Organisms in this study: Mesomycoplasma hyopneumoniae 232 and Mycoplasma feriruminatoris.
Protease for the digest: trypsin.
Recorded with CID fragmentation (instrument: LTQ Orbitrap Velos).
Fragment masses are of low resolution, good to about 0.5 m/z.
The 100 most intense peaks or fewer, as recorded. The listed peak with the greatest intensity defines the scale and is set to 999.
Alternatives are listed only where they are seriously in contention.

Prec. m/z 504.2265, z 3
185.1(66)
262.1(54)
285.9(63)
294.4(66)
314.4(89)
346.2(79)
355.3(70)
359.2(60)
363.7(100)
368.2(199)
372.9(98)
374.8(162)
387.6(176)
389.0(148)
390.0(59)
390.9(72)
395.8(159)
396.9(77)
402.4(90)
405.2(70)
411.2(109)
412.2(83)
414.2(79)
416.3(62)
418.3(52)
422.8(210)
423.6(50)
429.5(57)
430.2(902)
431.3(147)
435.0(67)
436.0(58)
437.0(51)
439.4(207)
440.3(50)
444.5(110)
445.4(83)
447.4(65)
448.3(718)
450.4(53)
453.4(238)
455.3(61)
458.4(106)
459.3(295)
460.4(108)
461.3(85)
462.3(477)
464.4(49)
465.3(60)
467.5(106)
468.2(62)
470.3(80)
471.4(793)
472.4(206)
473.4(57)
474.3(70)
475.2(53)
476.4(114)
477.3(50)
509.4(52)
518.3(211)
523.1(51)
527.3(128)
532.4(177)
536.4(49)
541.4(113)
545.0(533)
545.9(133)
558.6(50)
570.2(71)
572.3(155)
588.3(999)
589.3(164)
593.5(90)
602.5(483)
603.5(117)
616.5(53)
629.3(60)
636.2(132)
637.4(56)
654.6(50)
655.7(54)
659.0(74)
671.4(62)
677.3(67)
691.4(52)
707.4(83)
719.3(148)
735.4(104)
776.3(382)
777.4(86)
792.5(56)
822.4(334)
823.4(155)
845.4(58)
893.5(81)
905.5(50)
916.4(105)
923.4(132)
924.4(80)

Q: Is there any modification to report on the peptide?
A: No, nothing to report.

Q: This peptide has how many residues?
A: A total of 14 residues.

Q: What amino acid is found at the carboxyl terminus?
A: It is lysine (K).

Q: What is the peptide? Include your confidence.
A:
1. FGHDDFGFSAPADK, firm, 99%

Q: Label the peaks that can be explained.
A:
262.1,y2+
368.2,y7++
389.0,b7++
430.2,y4+
431.3,y4+ isotope
453.4,b8-H2O++
462.3,b8++
470.3,y9++
532.4,b10-H2O++
541.4,b10++
572.3,b5+
588.3,y6+
589.3,y6+ isotope
719.3,b6+
735.4,y7+
776.3,b7+
777.4,b7+ isotope
792.5,y8+
923.4,b8+
924.4,b8+ isotope

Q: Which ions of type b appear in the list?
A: b5, b6, b7, b8 and b10.